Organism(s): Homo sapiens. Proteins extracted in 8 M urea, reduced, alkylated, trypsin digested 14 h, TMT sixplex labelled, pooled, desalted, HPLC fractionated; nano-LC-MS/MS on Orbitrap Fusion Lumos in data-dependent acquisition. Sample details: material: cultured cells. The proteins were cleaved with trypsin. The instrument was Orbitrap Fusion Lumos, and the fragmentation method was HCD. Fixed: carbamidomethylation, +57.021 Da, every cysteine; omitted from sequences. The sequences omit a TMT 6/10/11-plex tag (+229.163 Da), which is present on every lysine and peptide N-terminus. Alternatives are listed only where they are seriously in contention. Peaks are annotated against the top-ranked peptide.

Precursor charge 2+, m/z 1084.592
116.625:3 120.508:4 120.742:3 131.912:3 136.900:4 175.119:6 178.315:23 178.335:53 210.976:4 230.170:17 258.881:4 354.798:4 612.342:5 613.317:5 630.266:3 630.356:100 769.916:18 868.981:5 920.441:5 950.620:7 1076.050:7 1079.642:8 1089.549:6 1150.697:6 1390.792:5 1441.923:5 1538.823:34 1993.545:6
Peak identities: 175.12 is y1; 630.36 is y6; 1089.55 is y10; 950.62 is b4; 1079.64 is b5; 1150.70 is b6; 1538.82 is b9; 769.92 is b9 2+; 868.98 is b11 2+; 612.34 is y6-H2O; 230.17 is intact tag
Sequence: YSLKEALCDPTVASR (good)
Mods: only the fixed ones
Calculated mass: 2167.1713 Da
Explained intensity: 60%
Cleavages seen: 6 of 14
From protein: Protein pelota homolog (PELO, Q9BRX2)
Position in protein: 251-265
Observed mass: 2167.169 Da
Stretches of unproven order: Y1-K4, L7-D9, P10-T11, V12-S14